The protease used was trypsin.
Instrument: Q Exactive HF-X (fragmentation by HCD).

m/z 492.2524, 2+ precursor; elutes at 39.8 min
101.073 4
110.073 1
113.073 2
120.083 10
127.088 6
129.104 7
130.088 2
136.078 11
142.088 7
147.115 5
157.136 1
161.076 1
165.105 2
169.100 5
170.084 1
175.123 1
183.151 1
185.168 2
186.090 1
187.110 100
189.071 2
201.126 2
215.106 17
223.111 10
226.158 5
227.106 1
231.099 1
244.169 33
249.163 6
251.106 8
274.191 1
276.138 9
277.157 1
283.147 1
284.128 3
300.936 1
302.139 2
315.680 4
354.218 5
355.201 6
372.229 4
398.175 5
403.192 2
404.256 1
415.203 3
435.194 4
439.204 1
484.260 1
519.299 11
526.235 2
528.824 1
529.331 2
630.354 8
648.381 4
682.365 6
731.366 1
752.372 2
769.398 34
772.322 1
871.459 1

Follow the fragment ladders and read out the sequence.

Precursor record: m/z 492.2524 | charge 2+ | neutral mass 982.490 Da.

y ladder from the C-terminus, baseline water + proton = 19.018:
y1 147.115: +128.097 = K
y2 244.169: +97.054 = P
y3 372.229: +128.060 = Q
y4 519.299: +147.070 = F
y5 682.365: +163.066 = Y
y6 769.398: +87.033 = S
MH+ exceeds the last y ion by 214.10, corresponding to a gap (could be D + V, in either order)

b series, reading in from the N-terminus, initial value a proton (1.007):
b2 215.106: +214.099 = a gap (could be D + V, in either order)
b3 302.139: +87.033 = S

So far the sequence reads {214.099}SYFQPK, with masses in place of the unread parts.

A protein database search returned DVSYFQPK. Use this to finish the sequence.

214.099 Da is DV, whose residues add up to 214.095.
Its calculated mass is 982.476 Da, and the precursor gives 982.490.

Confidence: 0.99
Peak labels:
187.110: a2
769.398: y6
244.169: y2
215.106: b2
136.078: Imm-Y
519.299: y4
223.111: internal-SY-CO
120.083: Imm-F
276.138: internal-FQ
251.106: internal-SY
129.104: y1-H2O
355.201: y3-NH3
682.365: y5
147.115: y1
398.175: internal-SYF
226.158: y2-H2O
354.218: y3-H2O
372.229: y3
101.073: Imm-Q
284.128: b3-H2O
302.139: b3
526.235: internal-SYFQ
130.088: y1-NH3
752.372: y6-NH3
439.204: internal-YFQ